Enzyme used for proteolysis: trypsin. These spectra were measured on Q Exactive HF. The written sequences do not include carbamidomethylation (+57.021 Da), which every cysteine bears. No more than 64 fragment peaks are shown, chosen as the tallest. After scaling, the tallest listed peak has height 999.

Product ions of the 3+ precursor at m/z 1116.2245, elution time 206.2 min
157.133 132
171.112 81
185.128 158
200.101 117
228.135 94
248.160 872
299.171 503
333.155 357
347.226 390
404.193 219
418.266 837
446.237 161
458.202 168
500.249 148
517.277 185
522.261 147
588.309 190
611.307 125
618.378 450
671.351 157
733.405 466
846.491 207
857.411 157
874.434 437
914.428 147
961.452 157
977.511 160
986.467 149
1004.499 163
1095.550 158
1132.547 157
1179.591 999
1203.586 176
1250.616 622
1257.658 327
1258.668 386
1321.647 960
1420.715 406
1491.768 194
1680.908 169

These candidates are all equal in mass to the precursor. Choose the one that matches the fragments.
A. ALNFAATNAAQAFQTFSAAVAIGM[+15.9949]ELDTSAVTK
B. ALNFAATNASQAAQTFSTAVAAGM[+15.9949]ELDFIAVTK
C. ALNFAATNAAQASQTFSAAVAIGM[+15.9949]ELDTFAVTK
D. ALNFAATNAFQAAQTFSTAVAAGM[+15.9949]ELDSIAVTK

Answer: D, ALNFAATNAFQAAQTFSTAVAAGM[+15.9949]ELDSIAVTK. Matches among the b and y ions: 9 for A, 9 for B, 9 for C and 17 for D.

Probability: 99%
Annotation: 157.133 -> a2+, 171.112 -> internal AV, 185.128 -> b2+, 200.101 -> internal QA, 228.135 -> internal LN, 248.160 -> y2+, 299.171 -> b3+, 333.155 -> internal NFA, 347.226 -> y3+, 404.193 -> internal NFAA, 418.266 -> y4+, 446.237 -> b4+, 500.249 -> b5-NH3+, 517.277 -> b5+, 588.309 -> b6+, 618.378 -> y6+, 671.351 -> b7-H2O+, 733.405 -> y7+, 846.491 -> y8+, 857.411 -> b9-NH3+, 874.434 -> b9+, 1132.547 -> b11-NH3+, 1179.591 -> y11+, 1203.586 -> b12-NH3+, 1250.616 -> y12+, 1257.658 -> y13-CH4SO+, 1258.668 -> y13-CH4SO+ 13C, 1321.647 -> y13+, 1420.715 -> y14+, 1491.768 -> y15+